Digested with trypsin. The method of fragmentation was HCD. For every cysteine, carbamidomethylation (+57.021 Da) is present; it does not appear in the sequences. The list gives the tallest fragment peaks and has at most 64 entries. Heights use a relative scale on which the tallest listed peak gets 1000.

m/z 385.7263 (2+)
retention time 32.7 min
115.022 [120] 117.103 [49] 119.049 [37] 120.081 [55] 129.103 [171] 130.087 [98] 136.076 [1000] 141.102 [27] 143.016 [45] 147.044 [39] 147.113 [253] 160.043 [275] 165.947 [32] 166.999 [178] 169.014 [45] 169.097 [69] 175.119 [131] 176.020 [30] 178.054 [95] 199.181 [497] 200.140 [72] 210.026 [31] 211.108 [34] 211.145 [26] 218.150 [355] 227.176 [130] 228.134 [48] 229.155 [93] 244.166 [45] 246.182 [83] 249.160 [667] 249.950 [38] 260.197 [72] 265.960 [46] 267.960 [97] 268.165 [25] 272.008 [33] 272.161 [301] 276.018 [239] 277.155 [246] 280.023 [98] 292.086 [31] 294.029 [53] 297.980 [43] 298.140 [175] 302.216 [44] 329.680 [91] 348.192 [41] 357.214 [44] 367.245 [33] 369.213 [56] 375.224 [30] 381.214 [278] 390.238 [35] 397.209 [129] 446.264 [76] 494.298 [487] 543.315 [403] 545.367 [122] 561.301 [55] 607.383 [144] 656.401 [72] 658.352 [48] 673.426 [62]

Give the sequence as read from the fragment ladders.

The uncharged mass of the precursor at m/z 385.7263 (2+) is 769.438 Da.

y series (read from the C-terminus; start 19.018, water plus a proton):
y1 147.113: +128.095 = K
y2 260.197: +113.084 = L/I
y3 375.224: +115.027 = D
y4 446.264: +71.040 = A
y5 543.315: +97.051 = P
y6 656.401: +113.086 = L/I
Gap between the last y ion and the whole peptide (MH+): 114.04 = N

The sequence assigned to this spectrum is NLPADIK, and its computed mass is 769.433 Da. The masses do not tell L from I, so that choice is not read from the ladders.

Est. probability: 98%
Assigned peaks: y1-H2O at 129.10; y1-NH3 at 130.09; y1 at 147.11; a2 at 200.14; b2-NH3 at 211.11; b2 at 228.13; y2 at 260.20; y5++ at 272.16; y3-H2O at 357.21; y3 at 375.22; y4 at 446.26; y5 at 543.32; y6 at 656.40